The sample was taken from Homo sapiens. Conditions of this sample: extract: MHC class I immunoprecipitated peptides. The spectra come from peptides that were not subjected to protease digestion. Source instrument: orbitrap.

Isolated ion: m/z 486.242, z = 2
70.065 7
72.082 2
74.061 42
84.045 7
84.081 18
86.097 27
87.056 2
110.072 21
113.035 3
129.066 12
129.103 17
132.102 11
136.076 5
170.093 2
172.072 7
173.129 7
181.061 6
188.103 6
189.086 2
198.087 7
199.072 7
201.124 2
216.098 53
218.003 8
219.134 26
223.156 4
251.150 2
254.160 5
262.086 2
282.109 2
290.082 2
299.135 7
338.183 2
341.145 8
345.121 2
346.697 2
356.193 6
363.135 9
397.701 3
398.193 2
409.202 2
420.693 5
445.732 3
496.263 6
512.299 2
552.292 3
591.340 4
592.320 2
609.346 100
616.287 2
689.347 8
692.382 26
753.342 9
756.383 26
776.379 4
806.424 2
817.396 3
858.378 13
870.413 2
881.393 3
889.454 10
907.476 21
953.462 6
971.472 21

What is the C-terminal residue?
Leucine or isoleucine [L/I].

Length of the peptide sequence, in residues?
It has 8 residues.

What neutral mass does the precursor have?
The value is 970.469 Da, the product of (m/z − 1.00728) and 2.

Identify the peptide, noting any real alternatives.
- TNM(ox)PRHSL (confidence 0.99)

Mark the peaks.
609.346,y5
216.098,b2
74.061,a1
86.097,immonium L/I
692.382,y6-CH4SO
756.383,y6
219.134,y2
971.472,p
110.072,immonium H
132.102,y1
363.135,b3
753.342,b6
689.347,b6-CH4SO
299.135,b3-CH4SO
70.065,immonium P
199.072,b2-NH3
198.087,b2-H2O
356.193,y3
188.103,a2
420.693,b7^2
254.160,int. PR
776.379,b7-CH4SO
591.340,y5-H2O
552.292,b5-CH4SO
806.424,y7-CH4SO
201.124,y2-H2O
262.086,int. NM(ox)
87.056,immonium N
338.183,y3-H2O
616.287,b5
345.121,b3-H2O
592.320,y5-NH3
512.299,y4